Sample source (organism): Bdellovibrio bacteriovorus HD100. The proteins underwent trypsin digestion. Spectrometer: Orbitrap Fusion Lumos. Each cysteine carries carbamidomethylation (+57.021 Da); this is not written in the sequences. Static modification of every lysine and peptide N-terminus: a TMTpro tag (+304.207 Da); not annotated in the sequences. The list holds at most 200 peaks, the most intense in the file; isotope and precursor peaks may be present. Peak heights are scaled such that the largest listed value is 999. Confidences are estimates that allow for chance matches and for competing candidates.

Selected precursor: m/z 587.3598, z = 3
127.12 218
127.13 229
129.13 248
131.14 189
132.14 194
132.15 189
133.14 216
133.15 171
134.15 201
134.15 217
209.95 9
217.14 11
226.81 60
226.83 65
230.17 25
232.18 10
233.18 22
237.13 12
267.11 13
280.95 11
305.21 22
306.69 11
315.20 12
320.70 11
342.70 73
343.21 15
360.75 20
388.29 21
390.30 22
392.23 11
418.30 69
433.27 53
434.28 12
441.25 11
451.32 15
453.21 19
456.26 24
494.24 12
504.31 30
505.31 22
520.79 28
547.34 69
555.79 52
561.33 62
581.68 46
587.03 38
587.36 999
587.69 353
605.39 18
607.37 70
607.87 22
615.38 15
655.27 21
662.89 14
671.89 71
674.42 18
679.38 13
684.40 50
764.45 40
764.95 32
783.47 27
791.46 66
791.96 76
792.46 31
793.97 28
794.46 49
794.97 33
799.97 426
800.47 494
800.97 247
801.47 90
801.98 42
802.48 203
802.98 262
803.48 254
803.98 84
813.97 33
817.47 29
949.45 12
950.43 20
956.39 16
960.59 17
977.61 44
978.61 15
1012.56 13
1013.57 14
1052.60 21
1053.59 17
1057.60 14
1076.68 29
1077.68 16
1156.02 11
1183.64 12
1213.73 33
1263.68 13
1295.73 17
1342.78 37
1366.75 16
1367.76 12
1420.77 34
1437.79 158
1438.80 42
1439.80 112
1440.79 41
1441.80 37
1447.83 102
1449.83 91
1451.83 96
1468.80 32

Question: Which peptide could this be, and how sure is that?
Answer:
  IEHVQELKR - confident

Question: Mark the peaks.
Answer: 127.12 -> reporter ion, 127.13 -> reporter ion, 129.13 -> reporter ion, 131.14 -> reporter ion, 132.14 -> reporter ion, 132.15 -> reporter ion, 133.14 -> reporter ion, 133.15 -> reporter ion, 134.15 -> reporter ion, 134.15 -> reporter ion, 305.21 -> intact tag, 342.70 -> b3^2+, 343.21 -> b3^2+ M+1, 360.75 -> y3^2+, 390.30 -> a1, 392.23 -> b4^2+, 418.30 -> b1, 456.26 -> b5^2+, 520.79 -> b6^2+, 547.34 -> b2, 581.68 -> parent-NH3^3+, 587.36 -> parent^3+, 587.69 -> parent^3+ M+1, 607.37 -> y7^2+, 607.87 -> y7^2+ M+1, 662.89 -> y8-H2O^2+, 671.89 -> y8^2+, 684.40 -> b3, 783.47 -> b4, 960.59 -> y5-NH3, 977.61 -> y5, 978.61 -> y5 M+1, 1076.68 -> y6, 1077.68 -> y6 M+1, 1213.73 -> y7, 1342.78 -> y8
Probable second peptide in the scan: QQIEEATSDYDR (3+), giving 453.21 -> y3, 561.33 -> b2, 655.27 -> y5, 674.42 -> b3, 956.39 -> y8